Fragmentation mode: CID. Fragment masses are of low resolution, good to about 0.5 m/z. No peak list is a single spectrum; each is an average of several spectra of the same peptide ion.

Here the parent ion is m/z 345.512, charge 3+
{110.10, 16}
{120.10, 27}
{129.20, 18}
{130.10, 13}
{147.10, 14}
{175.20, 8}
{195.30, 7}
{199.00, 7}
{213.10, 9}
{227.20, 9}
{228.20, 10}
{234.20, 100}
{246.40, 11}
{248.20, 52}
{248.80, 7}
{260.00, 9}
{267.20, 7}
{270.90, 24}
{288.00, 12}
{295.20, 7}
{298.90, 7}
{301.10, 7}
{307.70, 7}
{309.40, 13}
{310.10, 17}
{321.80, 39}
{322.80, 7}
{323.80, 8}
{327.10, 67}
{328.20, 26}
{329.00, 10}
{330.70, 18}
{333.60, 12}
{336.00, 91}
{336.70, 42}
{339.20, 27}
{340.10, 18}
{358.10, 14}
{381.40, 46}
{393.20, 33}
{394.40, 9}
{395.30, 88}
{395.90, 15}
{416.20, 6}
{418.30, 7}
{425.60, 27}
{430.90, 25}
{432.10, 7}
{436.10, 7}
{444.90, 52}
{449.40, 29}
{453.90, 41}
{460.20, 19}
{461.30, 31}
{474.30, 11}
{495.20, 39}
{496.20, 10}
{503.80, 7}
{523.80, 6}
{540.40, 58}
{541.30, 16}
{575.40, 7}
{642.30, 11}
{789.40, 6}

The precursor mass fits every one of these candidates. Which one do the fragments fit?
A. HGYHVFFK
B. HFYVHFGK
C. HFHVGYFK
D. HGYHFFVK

D, which is HGYHFFVK.

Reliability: near certain, 99%
Ions assigned: immonium H = 110.10; immonium F = 120.10; y1 = 147.10; y2-H2O = 228.20; y2 = 246.40; b4++ = 248.20; y4++ = 270.90; b5++ = 321.80; y5++ = 339.20; b3 = 358.10; y3 = 393.20; y3 isotope = 394.40; b6++ = 395.30; b7++ = 444.90; y7++ = 449.40; b4 = 495.20; b4 isotope = 496.20; y4 = 540.40; y4 isotope = 541.30; b5 = 642.30; b6 = 789.40